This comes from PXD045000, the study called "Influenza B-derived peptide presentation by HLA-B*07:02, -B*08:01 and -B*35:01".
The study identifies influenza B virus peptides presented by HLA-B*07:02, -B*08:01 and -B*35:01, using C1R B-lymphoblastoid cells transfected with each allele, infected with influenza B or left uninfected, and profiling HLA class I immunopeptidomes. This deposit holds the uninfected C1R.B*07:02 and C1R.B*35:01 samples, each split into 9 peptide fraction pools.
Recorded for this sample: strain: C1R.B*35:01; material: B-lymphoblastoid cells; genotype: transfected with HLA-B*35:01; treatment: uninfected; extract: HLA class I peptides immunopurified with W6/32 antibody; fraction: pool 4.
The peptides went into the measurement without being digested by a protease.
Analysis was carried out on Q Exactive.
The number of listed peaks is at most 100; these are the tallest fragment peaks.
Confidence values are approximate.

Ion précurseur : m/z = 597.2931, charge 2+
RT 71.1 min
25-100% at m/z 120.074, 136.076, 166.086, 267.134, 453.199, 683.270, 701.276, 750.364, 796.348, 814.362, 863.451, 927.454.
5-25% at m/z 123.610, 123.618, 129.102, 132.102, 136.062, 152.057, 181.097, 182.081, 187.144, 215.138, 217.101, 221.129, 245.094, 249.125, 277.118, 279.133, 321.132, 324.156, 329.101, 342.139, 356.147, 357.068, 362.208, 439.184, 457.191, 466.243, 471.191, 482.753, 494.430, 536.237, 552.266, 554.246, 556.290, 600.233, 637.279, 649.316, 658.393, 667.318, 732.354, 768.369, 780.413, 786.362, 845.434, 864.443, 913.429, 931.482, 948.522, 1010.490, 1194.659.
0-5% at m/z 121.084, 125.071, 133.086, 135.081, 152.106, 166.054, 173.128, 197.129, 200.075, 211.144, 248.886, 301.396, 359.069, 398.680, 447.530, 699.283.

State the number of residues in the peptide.
10 residues in total.

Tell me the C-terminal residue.
Phenylalanine (F)

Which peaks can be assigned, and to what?
y(1) (166.086), y(2) (267.134), b(2) (245.094), b(4) (471.191), b(5) (600.233), b(6) (701.276), b(7) (814.362), b(8) (927.454), y(2)-18 (249.125), y(3)-18 (362.208), y(8)-18 (931.482), b(2)-64 (181.097), b(5)-64 (536.237), b(6)-64 (637.279), b(6)-18 (683.270), b(7)-64 (750.364), b(7)-18 (796.348), b(8)-64 (863.451), b(9)-18 (1010.490), a(2) (217.101), internal TI-28 (187.144), internal TI-18 (197.129), internal TI (215.138), internal PPE (324.156), internal PEE (356.147), internal PPEE (453.199), internal PEET (457.191), internal PPEET (554.246)

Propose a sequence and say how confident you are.
M[Oxidation]PPEETILTF
Match probability: 0.99
Competing matches: n/a

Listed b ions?
b2, b4, b5, b6, b7 and b8.